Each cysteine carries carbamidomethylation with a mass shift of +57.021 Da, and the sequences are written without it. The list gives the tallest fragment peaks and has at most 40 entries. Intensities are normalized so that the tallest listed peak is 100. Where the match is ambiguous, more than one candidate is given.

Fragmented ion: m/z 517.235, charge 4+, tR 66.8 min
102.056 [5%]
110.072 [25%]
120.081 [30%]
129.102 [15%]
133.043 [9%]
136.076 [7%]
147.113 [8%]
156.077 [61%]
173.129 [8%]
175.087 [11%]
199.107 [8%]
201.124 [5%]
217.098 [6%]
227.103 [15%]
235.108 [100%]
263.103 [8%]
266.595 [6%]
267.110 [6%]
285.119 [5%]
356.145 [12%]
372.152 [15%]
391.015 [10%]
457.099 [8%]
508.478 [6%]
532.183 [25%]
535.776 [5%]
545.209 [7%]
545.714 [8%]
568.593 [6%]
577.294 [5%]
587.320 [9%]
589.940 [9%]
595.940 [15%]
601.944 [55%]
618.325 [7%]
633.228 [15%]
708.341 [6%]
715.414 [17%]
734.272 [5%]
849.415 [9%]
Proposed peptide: DFTTREVKPEETTCSEH - near certain
PTMs: only the fixed ones
Chemical formula: C85H132N24O34S
Matched intensity: 74%
Cleavages seen: 9 of 16
Taxon: Homo sapiens
Residues whose order the peaks leave open: D1-F2, T3-V7, P9-E11
Marked peaks:
235.108 → a2
156.077 → y1
601.944 → y15+++
120.081 → immonium F
110.072 → immonium H
532.183 → y4
372.152 → y3
227.103 → internal-PE
633.228 → y5
356.145 → internal-PEE
133.043 → immonium C(cam)
849.415 → b7
263.103 → b2
199.107 → internal-PE-CO
545.714 → y9++ M+1
545.209 → y9++
708.341 → b12-H2O++
267.110 → y2-H2O
266.595 → y4++
734.272 → y6
102.056 → immonium E
285.119 → y2

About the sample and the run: This sample is of Homo sapiens origin. The fragments were produced by HCD.